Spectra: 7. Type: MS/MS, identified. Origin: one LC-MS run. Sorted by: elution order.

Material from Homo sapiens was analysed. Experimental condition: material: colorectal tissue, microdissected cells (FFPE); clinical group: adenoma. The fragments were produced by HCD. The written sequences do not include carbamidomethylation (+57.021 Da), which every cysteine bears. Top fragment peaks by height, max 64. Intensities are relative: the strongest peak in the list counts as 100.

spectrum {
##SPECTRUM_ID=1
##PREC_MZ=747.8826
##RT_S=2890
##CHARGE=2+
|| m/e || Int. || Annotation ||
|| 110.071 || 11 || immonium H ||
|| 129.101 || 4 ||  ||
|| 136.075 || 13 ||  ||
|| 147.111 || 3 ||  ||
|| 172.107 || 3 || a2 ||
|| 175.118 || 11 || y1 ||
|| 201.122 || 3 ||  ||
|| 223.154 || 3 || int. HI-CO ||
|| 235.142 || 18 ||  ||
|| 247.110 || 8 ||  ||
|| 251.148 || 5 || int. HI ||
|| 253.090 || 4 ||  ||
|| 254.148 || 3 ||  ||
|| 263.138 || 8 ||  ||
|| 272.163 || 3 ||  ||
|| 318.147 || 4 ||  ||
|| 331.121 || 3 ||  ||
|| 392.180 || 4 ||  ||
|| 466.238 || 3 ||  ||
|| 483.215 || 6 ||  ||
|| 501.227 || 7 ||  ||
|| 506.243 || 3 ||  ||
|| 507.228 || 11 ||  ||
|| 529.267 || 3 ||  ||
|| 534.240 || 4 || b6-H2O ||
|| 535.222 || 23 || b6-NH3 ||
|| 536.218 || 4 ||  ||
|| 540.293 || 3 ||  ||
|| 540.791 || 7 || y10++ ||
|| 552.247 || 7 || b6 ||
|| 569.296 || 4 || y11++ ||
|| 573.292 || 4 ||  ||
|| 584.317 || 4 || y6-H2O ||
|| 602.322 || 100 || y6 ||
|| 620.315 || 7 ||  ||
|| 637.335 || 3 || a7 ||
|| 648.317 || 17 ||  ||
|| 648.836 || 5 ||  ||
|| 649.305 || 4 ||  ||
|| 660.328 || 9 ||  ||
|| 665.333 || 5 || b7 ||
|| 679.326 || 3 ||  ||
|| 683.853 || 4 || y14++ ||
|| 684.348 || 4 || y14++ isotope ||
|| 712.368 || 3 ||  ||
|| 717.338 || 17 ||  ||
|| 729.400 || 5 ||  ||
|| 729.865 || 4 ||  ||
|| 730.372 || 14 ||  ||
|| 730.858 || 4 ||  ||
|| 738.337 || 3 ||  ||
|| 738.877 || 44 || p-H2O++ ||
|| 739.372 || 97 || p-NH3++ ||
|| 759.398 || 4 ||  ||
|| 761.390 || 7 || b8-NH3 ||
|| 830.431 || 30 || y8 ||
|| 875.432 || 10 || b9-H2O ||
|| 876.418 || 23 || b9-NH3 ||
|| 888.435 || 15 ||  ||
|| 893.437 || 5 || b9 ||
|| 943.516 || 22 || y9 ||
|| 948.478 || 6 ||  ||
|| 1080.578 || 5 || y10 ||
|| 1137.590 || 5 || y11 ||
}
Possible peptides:
#1 QAGTGHIIDPATSAR (0.99)
Theoretical neutral mass: 1493.7587 Da
Intensity explained: 65%
Cleavages seen: 7 of 14

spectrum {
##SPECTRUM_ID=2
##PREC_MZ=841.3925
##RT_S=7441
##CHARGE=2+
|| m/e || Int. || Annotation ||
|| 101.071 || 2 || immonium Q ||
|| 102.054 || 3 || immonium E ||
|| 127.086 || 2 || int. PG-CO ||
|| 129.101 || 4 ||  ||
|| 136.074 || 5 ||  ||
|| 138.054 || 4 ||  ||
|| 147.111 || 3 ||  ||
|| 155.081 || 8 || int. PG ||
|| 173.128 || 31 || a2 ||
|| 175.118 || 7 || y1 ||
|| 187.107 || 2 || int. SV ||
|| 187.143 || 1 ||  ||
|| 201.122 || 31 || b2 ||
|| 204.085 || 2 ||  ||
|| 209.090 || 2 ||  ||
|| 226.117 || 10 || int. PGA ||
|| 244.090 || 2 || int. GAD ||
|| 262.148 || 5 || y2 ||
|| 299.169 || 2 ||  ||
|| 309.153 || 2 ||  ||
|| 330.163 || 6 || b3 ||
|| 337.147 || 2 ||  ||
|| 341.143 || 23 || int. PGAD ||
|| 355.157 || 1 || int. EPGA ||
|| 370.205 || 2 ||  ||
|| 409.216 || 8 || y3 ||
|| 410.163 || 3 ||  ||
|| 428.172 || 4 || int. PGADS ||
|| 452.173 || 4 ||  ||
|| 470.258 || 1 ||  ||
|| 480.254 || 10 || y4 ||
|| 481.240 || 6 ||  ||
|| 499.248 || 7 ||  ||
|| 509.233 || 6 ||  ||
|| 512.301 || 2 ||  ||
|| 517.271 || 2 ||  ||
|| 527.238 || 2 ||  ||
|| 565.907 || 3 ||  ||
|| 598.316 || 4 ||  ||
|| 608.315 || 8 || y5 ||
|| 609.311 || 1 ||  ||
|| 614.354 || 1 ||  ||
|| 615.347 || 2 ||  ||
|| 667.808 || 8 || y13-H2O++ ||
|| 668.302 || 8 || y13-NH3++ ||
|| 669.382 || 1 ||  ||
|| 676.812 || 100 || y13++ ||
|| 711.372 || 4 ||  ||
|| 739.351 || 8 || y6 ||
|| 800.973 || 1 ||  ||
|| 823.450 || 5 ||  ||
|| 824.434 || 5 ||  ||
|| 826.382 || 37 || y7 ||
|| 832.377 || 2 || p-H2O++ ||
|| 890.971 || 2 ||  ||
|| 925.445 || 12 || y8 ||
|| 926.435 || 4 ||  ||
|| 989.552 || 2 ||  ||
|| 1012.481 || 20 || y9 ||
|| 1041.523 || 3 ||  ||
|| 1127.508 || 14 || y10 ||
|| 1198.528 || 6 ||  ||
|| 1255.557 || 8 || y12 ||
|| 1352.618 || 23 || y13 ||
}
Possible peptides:
#1 SLEPGADSVSMQAFSR (0.99)
Theoretical neutral mass: 1680.7777 Da
Intensity explained: 79%
Cleavages seen: 13 of 15

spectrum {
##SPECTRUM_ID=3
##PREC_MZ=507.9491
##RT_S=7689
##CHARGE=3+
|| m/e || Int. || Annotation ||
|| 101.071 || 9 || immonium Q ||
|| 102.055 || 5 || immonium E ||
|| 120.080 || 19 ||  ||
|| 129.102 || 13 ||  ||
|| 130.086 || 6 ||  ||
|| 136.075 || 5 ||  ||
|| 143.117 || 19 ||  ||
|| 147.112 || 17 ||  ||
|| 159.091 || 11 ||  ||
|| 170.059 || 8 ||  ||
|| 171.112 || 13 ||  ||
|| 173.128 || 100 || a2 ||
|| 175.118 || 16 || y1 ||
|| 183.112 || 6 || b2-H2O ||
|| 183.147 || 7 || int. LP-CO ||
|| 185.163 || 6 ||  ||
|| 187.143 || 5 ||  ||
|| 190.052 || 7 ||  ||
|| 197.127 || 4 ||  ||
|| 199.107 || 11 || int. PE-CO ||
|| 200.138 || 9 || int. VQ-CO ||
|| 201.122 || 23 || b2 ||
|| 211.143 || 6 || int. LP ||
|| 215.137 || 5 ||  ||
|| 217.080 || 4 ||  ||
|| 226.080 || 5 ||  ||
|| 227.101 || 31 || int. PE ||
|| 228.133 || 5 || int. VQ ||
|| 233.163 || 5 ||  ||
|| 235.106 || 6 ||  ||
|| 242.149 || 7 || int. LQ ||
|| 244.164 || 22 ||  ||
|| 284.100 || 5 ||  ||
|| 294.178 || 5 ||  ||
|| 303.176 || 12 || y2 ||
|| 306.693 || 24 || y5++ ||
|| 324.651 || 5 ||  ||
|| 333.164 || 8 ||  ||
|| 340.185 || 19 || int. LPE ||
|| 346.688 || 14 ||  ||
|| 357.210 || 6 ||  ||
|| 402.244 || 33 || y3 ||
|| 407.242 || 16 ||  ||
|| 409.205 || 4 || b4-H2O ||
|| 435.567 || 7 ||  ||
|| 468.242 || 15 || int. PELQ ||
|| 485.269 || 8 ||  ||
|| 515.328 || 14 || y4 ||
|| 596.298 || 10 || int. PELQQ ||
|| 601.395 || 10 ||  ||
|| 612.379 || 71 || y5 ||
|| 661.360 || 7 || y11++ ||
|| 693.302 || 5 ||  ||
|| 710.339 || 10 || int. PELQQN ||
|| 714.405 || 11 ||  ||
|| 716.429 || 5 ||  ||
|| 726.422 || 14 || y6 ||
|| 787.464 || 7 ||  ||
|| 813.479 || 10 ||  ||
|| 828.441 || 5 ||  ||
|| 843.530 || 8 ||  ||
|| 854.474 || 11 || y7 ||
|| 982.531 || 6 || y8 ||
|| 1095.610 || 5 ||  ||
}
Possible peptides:
#1 SLPELQQNPLVQR (0.99)
Theoretical neutral mass: 1520.8311 Da
Intensity explained: 60%
Cleavages seen: 9 of 12

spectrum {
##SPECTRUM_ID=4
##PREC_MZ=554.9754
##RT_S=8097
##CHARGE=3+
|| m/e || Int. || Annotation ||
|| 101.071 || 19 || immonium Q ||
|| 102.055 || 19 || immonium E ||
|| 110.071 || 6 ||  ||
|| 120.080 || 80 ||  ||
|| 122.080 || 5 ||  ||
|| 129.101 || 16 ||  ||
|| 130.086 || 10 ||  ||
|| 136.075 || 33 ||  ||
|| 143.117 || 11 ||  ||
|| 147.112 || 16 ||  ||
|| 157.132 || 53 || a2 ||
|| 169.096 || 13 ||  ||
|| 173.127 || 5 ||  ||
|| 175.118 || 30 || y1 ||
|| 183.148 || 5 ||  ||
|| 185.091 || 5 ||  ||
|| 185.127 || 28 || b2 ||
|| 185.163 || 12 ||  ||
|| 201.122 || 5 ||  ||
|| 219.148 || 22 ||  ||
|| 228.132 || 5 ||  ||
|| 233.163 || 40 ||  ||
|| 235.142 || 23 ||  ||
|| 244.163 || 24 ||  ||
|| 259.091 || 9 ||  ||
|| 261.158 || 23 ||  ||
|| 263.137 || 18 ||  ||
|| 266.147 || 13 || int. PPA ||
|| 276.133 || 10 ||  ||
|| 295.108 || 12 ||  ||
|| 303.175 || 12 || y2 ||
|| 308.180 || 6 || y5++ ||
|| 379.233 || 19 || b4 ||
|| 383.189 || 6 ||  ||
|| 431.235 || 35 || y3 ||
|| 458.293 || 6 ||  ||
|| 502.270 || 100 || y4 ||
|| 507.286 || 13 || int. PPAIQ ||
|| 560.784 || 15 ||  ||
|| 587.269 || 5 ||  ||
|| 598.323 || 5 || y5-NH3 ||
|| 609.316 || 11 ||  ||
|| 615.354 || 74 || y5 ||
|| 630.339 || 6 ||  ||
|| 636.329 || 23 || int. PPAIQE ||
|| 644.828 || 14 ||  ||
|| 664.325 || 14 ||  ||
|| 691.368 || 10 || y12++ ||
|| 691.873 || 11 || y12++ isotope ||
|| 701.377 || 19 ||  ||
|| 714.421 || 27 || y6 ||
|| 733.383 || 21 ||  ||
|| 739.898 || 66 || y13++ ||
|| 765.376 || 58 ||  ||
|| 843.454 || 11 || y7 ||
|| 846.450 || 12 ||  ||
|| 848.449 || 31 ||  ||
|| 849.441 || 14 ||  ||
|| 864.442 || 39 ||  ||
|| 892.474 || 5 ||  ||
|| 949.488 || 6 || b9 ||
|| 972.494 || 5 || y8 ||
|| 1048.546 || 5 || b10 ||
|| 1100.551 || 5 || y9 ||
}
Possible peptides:
#1 ALPPAIQEEVLAQQR (0.99)
Theoretical neutral mass: 1661.9101 Da
Intensity explained: 47%
Cleavages seen: 12 of 14

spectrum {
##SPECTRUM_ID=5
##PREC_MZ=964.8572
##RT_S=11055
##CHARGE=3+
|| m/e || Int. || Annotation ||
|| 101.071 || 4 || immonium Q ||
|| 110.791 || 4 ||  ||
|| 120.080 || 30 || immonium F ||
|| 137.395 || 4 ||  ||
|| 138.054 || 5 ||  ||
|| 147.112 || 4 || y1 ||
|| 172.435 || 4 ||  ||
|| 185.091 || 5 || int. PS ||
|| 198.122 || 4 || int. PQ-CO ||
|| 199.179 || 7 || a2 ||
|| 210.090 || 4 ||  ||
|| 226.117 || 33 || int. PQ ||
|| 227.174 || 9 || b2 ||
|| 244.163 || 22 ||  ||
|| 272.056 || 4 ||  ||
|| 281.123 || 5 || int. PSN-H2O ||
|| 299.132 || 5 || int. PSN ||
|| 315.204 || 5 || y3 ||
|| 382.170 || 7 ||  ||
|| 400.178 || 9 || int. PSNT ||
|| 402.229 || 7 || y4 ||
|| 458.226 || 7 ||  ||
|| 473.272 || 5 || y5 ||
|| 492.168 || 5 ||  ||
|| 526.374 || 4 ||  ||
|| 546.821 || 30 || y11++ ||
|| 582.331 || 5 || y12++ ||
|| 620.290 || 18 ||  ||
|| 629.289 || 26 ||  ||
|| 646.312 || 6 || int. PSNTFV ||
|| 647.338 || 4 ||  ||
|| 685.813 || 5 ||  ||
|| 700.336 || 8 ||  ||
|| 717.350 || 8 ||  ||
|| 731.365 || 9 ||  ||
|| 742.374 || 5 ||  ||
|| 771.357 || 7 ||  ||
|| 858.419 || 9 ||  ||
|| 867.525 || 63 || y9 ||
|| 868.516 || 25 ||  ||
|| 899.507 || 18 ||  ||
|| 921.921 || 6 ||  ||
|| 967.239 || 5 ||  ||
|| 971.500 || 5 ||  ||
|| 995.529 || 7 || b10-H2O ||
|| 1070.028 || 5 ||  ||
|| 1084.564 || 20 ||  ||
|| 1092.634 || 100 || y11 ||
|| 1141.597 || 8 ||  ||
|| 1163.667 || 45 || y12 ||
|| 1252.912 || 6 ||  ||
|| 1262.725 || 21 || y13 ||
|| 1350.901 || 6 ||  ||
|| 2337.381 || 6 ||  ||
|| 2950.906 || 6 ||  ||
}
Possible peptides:
#1 LLPSTATESLAPSNTFVAPQPVVVASPAK (0.90)
Theoretical neutral mass: 2891.5644 Da
Intensity explained: 59%
Cleavages seen: 9 of 28

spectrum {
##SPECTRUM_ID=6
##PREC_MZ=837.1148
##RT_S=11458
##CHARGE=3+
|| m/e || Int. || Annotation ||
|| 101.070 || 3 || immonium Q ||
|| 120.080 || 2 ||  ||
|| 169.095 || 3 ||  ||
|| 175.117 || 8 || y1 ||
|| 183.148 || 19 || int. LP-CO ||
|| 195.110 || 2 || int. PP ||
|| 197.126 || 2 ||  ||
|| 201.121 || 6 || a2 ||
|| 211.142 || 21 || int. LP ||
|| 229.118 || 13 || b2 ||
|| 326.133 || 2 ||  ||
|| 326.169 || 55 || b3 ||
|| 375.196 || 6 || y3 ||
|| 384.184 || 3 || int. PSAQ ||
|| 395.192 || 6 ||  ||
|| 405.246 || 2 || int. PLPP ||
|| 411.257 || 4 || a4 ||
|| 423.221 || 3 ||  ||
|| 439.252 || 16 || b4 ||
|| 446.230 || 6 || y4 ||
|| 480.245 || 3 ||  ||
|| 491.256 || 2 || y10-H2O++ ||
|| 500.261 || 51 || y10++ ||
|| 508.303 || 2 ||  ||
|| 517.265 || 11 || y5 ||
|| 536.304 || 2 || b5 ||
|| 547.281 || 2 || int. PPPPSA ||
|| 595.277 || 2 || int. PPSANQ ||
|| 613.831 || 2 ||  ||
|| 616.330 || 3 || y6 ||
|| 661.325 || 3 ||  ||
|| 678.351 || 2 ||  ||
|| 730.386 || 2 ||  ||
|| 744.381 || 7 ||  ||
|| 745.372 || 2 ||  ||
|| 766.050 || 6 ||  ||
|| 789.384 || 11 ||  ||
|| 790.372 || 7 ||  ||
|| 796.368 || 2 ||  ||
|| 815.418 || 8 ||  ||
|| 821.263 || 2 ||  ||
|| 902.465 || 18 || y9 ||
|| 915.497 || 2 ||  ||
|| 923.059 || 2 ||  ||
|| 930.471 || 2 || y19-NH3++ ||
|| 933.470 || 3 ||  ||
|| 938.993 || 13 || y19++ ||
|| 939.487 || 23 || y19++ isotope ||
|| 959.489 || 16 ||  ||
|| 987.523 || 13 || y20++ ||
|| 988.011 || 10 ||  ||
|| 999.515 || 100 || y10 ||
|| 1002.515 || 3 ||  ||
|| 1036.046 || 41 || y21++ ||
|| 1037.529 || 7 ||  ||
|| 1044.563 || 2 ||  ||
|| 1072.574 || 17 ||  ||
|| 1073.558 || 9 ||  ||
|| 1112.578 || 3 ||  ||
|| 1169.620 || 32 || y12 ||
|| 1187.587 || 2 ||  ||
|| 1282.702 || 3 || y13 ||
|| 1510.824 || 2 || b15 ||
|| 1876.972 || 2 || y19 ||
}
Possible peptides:
#1 DLPLPPPPSANQIGLPSAQVAAAER (0.99)
Theoretical neutral mass: 2508.3336 Da
Intensity explained: 76%
Cleavages seen: 14 of 24

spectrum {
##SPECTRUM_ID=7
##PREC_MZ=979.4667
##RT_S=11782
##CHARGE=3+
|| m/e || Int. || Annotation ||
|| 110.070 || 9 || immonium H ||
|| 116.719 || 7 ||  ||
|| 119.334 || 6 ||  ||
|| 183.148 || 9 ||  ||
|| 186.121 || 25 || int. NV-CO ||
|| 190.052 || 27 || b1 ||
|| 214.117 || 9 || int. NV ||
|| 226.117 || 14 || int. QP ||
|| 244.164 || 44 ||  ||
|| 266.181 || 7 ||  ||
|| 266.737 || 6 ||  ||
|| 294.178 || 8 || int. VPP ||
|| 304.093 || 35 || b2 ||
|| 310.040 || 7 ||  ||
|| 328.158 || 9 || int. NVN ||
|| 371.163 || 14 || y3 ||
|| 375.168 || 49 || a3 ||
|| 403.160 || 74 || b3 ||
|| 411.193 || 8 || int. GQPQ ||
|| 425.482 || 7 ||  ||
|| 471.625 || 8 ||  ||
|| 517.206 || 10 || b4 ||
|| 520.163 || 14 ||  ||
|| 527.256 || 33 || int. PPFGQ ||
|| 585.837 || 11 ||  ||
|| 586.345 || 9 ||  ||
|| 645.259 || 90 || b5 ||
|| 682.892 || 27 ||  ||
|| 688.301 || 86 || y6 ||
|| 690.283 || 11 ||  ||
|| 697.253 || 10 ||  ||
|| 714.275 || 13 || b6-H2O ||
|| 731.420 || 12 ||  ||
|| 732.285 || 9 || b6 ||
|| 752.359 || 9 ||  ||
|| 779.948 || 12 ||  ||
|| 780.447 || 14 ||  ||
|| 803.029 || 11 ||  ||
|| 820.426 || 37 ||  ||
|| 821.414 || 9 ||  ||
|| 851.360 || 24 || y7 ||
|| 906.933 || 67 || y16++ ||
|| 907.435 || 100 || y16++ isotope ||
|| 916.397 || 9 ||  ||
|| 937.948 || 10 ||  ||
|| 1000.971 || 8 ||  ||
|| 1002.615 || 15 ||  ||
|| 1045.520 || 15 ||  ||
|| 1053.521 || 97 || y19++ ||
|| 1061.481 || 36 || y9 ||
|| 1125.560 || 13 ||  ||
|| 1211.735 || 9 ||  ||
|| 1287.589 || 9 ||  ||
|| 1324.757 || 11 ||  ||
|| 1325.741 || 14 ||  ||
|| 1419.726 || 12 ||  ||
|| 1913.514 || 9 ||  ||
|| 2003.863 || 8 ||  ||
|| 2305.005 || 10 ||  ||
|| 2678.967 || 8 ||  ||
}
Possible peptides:
#1 (ac)-M(ox)NVNQSVPPVPPFGQPQPIYPGYHQS (0.90)
Theoretical neutral mass: 2935.3963 Da
Intensity explained: 65%
Cleavages seen: 12 of 25